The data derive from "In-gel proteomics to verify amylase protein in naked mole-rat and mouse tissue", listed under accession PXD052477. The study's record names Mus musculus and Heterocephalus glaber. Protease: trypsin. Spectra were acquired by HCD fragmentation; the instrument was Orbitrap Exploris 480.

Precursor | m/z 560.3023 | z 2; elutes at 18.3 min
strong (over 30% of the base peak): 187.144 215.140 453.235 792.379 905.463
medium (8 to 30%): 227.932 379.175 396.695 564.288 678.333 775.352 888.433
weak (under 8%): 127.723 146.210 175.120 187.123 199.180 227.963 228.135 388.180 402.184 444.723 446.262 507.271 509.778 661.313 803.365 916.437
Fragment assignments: 187.144: a2; 905.463: y8; 792.379: y7; 215.140: b2; 453.235: y8(2+); 678.333: y6; 888.433: y8-NH3; 775.352: y7-NH3; 564.288: y5; 396.695: y7(2+); 379.175: y3; 444.723: y8-NH3(2+); 661.313: y6-NH3; 509.778: y9(2+); 228.135: internal LN; 507.271: y4; 175.120: y1; 388.180: y7-NH3(2+)
Plausible peptides:
1) TILNNGKTCR: 0.99
Modifications: none; Formula: C45H82N16O15S; Theoretical neutral mass: 1118.5866 Da; Share of listed intensity explained: 90%; Cleavages seen: 8 of 9; Order taken from the database: T8-C9